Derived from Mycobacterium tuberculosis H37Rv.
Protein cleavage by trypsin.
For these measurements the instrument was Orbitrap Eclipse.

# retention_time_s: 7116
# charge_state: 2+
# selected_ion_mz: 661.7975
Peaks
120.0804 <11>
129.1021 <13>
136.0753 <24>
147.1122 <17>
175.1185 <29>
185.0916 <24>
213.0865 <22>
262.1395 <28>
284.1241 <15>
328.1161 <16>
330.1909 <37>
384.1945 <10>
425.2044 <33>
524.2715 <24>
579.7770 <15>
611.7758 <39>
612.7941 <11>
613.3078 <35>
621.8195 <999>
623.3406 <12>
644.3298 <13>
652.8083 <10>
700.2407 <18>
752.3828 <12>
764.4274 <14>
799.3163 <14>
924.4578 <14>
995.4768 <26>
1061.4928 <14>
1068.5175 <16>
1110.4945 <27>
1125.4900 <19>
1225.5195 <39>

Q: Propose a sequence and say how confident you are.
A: PDDGGEEVVYDK
Match confidence: probable, 90%

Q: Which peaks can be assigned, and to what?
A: 1225.5195: y11; 425.2044: y3; 262.1395: y2; 1110.4945: y10; 995.4768: y9; 524.2715: y4; 185.0916: a2; 136.0753: immonium Y; 213.0865: b2; 700.2407: b7; 147.1122: y1; 328.1161: b3; 799.3163: b8; 129.1021: y1-H2O; 623.3406: y5; 752.3828: y6

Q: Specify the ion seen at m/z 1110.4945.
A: m/z 1110.4945 is due to y10, that is, the last 10 residues (DGGEEVVYDK), charge 1+.

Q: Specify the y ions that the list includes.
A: y1, y2, y3, y4, y5, y6, y9, y10 and y11.

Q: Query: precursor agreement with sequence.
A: The error is +9.9 ppm relative to the theoretical m/z of 661.7910.

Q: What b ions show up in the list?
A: b2, b3, b7 and b8.